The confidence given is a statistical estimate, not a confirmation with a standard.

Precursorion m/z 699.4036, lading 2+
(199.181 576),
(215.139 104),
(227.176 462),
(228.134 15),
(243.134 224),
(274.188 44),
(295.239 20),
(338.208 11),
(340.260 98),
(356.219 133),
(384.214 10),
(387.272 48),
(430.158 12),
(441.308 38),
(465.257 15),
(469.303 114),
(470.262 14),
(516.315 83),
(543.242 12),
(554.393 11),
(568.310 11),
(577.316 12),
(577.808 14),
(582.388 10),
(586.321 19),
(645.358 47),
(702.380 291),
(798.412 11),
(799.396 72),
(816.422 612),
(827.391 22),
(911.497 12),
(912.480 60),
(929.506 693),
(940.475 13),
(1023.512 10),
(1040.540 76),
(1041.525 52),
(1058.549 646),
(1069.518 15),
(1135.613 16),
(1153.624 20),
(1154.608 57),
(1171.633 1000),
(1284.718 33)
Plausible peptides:
1. LILELNGEEIVR - 99%
Modifications: none
Chemical formula: C62H108N16O20
Calculated mass: 1396.7926 Da
Explained intensity: 98%
Cleavages seen: 10 of 11
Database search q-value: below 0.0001
Source protein: NADH-ubiquinone oxidoreductase 49 kDa subunit-like protein (CTHT_0057080, G0SCG0)
Residues: 133-144
Observed mass: 1396.793 Da
Residues the ladder does not order: V11-R12
Assigned peaks:
(199.181 576) a2,
(215.139 104) internal LE-CO,
(227.176 462) b2,
(228.134 15) internal LN,
(243.134 224) internal LE,
(274.188 44) y2,
(295.239 20) ?,
(338.208 11) internal ILE-H2O,
(340.260 98) b3,
(356.219 133) internal ILE,
(384.214 10) ?,
(387.272 48) y3,
(430.158 12) internal NGEE,
(441.308 38) a4,
(465.257 15) y8++,
(469.303 114) b4,
(470.262 14) internal LELN,
(516.315 83) y4,
(543.242 12) ?,
(554.393 11) a5,
(568.310 11) ?,
(577.316 12) y10-H2O++,
(577.808 14) y10-NH3++,
(582.388 10) b5,
(586.321 19) y10++,
(645.358 47) y5,
(702.380 291) y6,
(798.412 11) y7-H2O,
(799.396 72) y7-NH3,
(816.422 612) y7,
(827.391 22) ?,
(911.497 12) y8-H2O,
(912.480 60) y8-NH3,
(929.506 693) y8,
(940.475 13) ?,
(1023.512 10) ?,
(1040.540 76) y9-H2O,
(1041.525 52) y9-NH3,
(1058.549 646) y9,
(1069.518 15) ?,
(1135.613 16) ?,
(1153.624 20) y10-H2O,
(1154.608 57) y10-NH3,
(1171.633 1000) y10,
(1284.718 33) y11

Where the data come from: Source organism: Thermochaetoides thermophila. Experimental condition: material: purified mitochondrial complex I. Protein cleavage by trypsin. Instrument used: Orbitrap Fusion Lumos. Fragmentation used: HCD.